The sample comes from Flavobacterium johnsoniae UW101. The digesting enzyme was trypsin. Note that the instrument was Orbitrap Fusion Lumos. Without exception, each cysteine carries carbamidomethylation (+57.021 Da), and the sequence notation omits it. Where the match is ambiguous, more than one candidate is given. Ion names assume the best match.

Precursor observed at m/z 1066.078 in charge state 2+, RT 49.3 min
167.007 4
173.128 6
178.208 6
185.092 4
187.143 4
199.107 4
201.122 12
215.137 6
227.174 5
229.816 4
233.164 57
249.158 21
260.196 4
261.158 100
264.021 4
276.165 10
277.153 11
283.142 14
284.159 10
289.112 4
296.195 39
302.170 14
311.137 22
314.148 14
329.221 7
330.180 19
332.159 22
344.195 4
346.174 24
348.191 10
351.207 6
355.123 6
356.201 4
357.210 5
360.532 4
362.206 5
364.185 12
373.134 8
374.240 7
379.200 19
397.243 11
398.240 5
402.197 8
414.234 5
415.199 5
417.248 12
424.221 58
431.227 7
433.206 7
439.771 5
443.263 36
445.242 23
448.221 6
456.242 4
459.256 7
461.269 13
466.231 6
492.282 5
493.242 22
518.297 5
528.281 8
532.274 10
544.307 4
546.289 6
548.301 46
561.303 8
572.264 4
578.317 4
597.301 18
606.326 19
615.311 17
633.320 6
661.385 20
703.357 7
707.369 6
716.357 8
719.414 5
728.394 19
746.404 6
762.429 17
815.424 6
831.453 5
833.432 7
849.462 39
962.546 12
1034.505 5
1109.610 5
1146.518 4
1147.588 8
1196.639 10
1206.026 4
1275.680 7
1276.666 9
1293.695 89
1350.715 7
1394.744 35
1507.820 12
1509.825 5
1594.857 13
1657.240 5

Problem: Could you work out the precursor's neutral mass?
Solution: First m/z − 1.00728, then × 2: 2130.141 Da.

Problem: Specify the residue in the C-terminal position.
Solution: Lysine, K.

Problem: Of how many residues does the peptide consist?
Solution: Its length is 19 residues.

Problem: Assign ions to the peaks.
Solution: 260.196 -> y2 +IK, 374.240 -> y3 +N, 461.269 -> y4 +S, 548.301 -> y5 +S, 661.385 -> y6 +I, 762.429 -> y7 +T, 849.462 -> y8 +S, 962.546 -> y9 +I, 1109.610 -> y10 +F, 1196.639 -> y11 +S, 1293.695 -> y12 +P, 1394.744 -> y13 +T, 1507.820 -> y14 +I, 1594.857 -> y15 +S, 261.158 -> b2 +LF, 424.221 -> b3 +Y, 357.210 -> y3-NH3, 443.263 -> y4-H2O, 831.453 -> y8-H2O, 1275.680 -> y12-H2O, 1276.666 -> y12-NH3, 606.326 -> b5-H2O, 719.414 -> b6-H2O, 233.164 -> a2, 173.128 -> internal LS-CO, 185.092 -> internal PS, 187.143 -> internal IT-CO, 199.107 -> internal TP, 201.122 -> internal LS, 215.137 -> internal IT, 249.158 -> internal YL-CO, 277.153 -> internal YL, 283.142 -> internal FY-CO, 284.159 -> internal SIT-H2O, 289.112 -> internal SSN, 302.170 -> internal SIT, 311.137 -> internal FY, 314.148 -> internal PSF-H2O, 330.180 -> internal SFI-H2O, 332.159 -> internal PSF, 346.174 -> internal YLS-H2O, 348.191 -> internal SFI, 364.185 -> internal YLS, 402.197 -> internal ISSN, 433.206 -> internal TPSF, 445.242 -> internal PSFI, 532.274 -> internal PSFIS, 633.320 -> internal PSFIST

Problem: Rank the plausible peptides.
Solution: LFYLSITPSFISTISSNIK
Chance of being right: 99%
Other contenders: -

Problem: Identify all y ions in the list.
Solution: y2, y3, y4, y5, y6, y7, y8, y9, y10, y11, y12, y13, y14 and y15.